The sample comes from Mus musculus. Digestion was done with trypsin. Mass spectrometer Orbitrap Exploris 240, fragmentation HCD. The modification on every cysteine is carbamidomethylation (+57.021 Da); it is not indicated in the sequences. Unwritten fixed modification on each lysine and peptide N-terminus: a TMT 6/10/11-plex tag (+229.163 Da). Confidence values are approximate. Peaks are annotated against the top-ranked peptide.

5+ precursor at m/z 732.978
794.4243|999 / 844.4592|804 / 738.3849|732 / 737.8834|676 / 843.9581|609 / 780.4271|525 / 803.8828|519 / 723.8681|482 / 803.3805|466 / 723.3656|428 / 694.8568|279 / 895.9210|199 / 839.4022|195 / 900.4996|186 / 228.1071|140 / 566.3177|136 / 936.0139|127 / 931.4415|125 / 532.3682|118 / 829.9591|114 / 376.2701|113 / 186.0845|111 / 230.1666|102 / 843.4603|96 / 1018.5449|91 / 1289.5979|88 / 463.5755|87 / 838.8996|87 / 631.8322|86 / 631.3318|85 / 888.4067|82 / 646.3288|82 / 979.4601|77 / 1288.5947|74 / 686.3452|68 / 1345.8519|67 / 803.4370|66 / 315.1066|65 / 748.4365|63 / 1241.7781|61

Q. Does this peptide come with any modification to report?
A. No.

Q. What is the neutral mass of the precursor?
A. Using (m/z − 1.00728) × 5, the mass is 3659.854 Da.

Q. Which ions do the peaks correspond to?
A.
376.2701,y1 +K
532.3682,y2 +R
1018.5449,y6
566.3177,y7^2+ +I
646.3288,y8^2+ +C
694.8568,y9^2+ +P
463.5755,y9^3+
723.3656,y10^2+ +G
803.3805,y11^2+ +C
838.8996,y12^2+ +A
895.9210,y13^2+ +N
931.4415,y14^2+ +A
631.3318,b9^2+
737.8834,b12^2+ +VGG
794.4243,b13^2+ +I
843.9581,b14^2+ +V
900.4996,b15^2+ +L
936.0139,b16^2+ +A
686.3452,y9-NH3^2+
979.4601,y15-NH3^2+
186.0845,int(AN)
315.1066,int(CGP)
230.1666,whole tag
631.8322,b9^2+ isotope
723.8681,y10^2+ isotope
738.3849,b12^2+ isotope
803.8828,y11^2+ isotope
844.4592,b14^2+ isotope

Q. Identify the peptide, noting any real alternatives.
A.
#1 DGYAQILRDVGGIVLANACGPCIGQWDRK | 99%

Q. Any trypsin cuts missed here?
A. Total missed: 2 (after R8 and R28).

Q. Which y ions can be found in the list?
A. y1, y2, y6, y7, y8, y9, y10, y11, y12, y13 and y14.

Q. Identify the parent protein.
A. Aconitate hydratase, mitochondrial (Aco2, Q99KI0), residues 430 to 458.